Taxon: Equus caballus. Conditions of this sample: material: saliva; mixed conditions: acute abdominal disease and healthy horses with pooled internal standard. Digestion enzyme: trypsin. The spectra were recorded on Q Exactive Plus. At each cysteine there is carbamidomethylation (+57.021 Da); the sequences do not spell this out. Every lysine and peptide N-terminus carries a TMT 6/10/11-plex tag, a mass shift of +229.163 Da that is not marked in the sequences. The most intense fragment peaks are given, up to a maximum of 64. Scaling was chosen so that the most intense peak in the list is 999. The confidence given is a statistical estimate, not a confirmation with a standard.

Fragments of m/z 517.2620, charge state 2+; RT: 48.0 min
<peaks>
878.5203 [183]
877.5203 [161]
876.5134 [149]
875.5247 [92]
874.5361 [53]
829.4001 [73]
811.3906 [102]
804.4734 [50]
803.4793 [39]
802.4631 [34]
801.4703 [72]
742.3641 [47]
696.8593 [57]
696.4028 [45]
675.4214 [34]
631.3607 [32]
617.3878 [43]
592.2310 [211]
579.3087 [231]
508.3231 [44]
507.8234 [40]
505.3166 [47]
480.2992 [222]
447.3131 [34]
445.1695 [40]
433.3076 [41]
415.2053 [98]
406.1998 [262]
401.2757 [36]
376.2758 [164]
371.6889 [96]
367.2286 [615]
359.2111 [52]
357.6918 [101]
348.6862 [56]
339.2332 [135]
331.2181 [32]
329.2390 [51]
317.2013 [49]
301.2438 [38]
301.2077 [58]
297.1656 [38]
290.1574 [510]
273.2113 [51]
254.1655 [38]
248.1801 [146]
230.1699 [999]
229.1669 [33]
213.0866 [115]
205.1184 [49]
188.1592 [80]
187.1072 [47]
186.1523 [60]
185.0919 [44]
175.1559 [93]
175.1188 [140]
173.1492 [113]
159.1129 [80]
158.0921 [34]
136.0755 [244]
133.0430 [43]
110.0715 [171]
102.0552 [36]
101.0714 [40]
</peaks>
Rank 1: HPDYSVS
Estimated confidence: likely, 80%
Runners-up: none
Explained peaks:
mz,ion
205.1184,y2
367.2286,b1
579.3087,b3
742.3641,b4
371.6889,b4++
829.4001,b5
415.2053,b5++
187.1072,y2-H2O
811.3906,b5-H2O
406.1998,b5-H2O++
339.2332,a1
110.0715,H immonium
136.0755,Y immonium
230.1699,whole tag